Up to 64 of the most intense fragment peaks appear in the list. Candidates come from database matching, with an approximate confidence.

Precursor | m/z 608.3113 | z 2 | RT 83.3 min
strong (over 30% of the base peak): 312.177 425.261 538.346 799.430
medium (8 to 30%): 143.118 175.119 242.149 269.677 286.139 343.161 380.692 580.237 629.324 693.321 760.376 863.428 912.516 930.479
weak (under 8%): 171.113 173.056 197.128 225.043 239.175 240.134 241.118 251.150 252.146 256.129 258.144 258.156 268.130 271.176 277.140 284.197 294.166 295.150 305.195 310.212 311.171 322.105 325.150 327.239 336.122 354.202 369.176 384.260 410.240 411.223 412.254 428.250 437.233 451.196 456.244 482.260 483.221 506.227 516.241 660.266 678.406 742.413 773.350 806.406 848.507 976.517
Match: DGLGLC[+47.9847]ALIHR
Confidence: fairly confident, 90%
Mods: trioxidation on C6; Chemical formula: C50H86N16O17S; Theoretical neutral mass: 1214.6078 Da; Intensity explained: 63%; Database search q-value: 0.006; Protein match: Alpha-actinin-2 (Actn2, Q9JI91); Location: 182-192
Interpreted peaks: 175.12 y1 | 312.18 y2 | 425.26 y3 | 538.35 y4 | 305.20 y5^2+ | 760.38 y6 | 380.69 y6^2+ | 437.23 y7^2+ | 930.48 y8 | 173.06 b2 | 286.14 b3 | 343.16 b4 | 456.24 b5 | 294.17 y2-H2O | 295.15 y2-NH3 | 268.13 b3-H2O | 325.15 b4-H2O | 660.27 b7-H2O | 773.35 b8-H2O | 258.14 a3 | 428.25 a5 | 143.12 int. GL-CO | 171.11 int. GL | 251.15 int. IH | 284.20 int. LGL | 322.11 int. GLC[+47.9847] | 336.12 int. LC[+47.9847]A

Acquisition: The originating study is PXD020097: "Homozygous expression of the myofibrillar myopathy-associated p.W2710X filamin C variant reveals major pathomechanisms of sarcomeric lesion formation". The specimen is from Mus musculus. The study examines homozygous knock-in mice carrying the myofibrillar myopathy-associated filamin C p.W2711X truncation to uncover mechanisms of sarcomeric lesion formation. Type I and type II fibers were laser-microdissected from soleus muscle of homozygous and wild-type mice and compared by label-free spectral-counting proteomics. Recorded for this sample: material: soleus muscle fiber sarcoplasm, laser-microdissected; extract: tryptic digest. Protease: trypsin. Which instrument? Q Exactive.